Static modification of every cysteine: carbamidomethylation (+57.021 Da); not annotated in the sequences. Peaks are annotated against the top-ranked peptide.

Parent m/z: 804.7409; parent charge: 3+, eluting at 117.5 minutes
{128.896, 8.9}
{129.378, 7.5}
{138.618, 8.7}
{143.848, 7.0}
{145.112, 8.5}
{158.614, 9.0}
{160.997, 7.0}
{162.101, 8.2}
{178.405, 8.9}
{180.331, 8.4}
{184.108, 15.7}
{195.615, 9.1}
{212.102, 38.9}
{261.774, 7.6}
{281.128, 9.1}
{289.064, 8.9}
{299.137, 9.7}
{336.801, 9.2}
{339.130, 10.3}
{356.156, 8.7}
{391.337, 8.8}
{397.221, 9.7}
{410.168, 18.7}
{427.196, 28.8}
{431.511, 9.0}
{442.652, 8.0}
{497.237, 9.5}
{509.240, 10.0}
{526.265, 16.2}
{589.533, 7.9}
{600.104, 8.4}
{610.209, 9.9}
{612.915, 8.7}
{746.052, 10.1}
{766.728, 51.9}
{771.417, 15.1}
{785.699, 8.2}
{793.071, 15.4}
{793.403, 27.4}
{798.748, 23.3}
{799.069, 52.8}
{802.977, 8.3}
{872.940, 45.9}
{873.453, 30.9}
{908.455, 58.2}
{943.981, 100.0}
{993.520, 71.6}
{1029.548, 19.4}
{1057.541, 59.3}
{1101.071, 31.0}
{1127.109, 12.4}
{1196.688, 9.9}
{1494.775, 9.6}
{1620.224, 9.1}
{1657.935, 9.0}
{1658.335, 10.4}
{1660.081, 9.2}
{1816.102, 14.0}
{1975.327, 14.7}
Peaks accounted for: 184.11 a2; 212.10 b2; 281.13 b3-H2O; 299.14 b3; 339.13 b4-NH3; 356.16 b4; 410.17 b5-NH3; 427.20 b5; 509.24 b6-NH3; 526.27 b6; 766.73 y22(3+); 798.75 parent-H2O(3+); 799.07 parent-NH3(3+); 872.94 y15(2+); 908.46 y16(2+); 943.98 y17(2+); 993.52 y18(2+); 1057.54 y20(2+); 1101.07 y21(2+)
Top hit: NPSGAVAAGSKSLHLAEEDAFLK[Succinyl] (0.55) / NPSGAVAAGSK[Succinyl]SLHLAEEDAFLK (0.30)
The peaks do not settle the modification site.
Taxon: Saccharomyces cerevisiae

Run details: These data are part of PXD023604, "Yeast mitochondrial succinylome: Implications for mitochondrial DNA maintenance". Species of origin: Saccharomyces cerevisiae. Conditions of this sample: material: mitochondria (mitoplasts); genotype: wild type; extract: anti-succinyllysine enrichment. Digestion of the proteins employed trypsin. These are HCD spectra acquired on LTQ Orbitrap Elite.